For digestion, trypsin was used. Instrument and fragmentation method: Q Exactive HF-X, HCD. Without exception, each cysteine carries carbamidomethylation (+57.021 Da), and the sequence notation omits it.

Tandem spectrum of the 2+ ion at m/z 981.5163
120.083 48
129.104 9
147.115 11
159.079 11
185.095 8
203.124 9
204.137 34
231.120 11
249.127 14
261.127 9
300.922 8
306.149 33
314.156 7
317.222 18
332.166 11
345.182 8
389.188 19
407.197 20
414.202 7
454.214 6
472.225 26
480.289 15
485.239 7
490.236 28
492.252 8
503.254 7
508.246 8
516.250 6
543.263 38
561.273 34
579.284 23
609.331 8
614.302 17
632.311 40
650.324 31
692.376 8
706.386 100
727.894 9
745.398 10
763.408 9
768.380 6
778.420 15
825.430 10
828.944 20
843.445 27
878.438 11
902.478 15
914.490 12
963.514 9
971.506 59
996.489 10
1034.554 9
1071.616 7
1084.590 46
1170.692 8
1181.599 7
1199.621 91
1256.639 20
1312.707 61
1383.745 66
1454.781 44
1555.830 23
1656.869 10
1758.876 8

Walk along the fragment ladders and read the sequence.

Precursor m/z 981.5163 at 2+ works out to 1961.018 Da neutral mass.

y-ion series, C-terminus onward, starting at 19.018 (water plus a proton):
y1 147.115: +128.097 = K
y2 204.137: +57.022 = G
y3 317.222: +113.085 = L/I
y4 480.289: +163.067 = Y
y5 609.331: +129.042 = E
y6 706.386: +97.055 = P
y7 843.445: +137.059 = H
y8 914.490: +71.045 = A
y9 971.506: +57.016 = G
y10 1084.590: +113.084 = L/I
y11 1199.621: +115.031 = D
y12 1312.707: +113.086 = L/I
y13 1383.745: +71.038 = A
y14 1454.781: +71.036 = A
y15 1555.830: +101.049 = T
y16 1656.869: +101.039 = T
What remains between the final y ion and the whole peptide (MH+)? 305.16 = a gap, not read here

b ladder, starting at 1.007 for a proton, read from the N-terminus:
b2 159.079: +158.072 = possibly A + S, or G + T
b3 306.149: +147.070 = F
b4 407.197: +101.048 = T
b5 508.246: +101.049 = T
b6 579.284: +71.038 = A
b7 650.324: +71.040 = A
b8 763.408: +113.084 = L/I
b9 878.438: +115.030 = D
b? 1256.639: +378.201 = a gap, not read here
b? 1758.876: +502.237 = a gap, not read here
Spacing between the final b ion and MH+ minus water: 185.14 = a gap, not read here

From these steps alone: {158.072}FTTAALDLGAHPEYLGK. L is written for L/I.

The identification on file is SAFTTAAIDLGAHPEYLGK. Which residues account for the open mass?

SA accounts for the 158.072 gap (calc. 158.069).
The peptide's calculated mass is 1960.989 Da.

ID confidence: near certain
Ion assignments: 120.083 imm(F), 129.104 y_1-H2O, 147.115 y_1, 159.079 b_2, 204.137 y_2, 249.127 int FT, 306.149 b_3, 317.222 y_3, 345.182 int TTAA, 389.188 b_4-H2O, 407.197 b_4, 480.289 y_4, 490.236 b_5-H2O, 503.254 int PEYL, 508.246 b_5, 561.273 b_6-H2O, 579.284 b_6, 609.331 y_5, 632.311 b_7-H2O, 650.324 b_7, 692.376 y_13 2+, 706.386 y_6, 727.894 y_14 2+, 745.398 b_8-H2O, 763.408 b_8, 778.420 y_15 2+, 825.430 y_7-H2O, 828.944 y_16 2+, 843.445 y_7, 878.438 b_9, 902.478 y_17 2+, 914.490 y_8, 971.506 y_9, 1084.590 y_10, 1181.599 y_11-H2O, 1199.621 y_11, 1256.639 b_13, 1312.707 y_12, 1383.745 y_13, 1454.781 y_14, 1555.830 y_15, 1656.869 y_16, 1758.876 b_17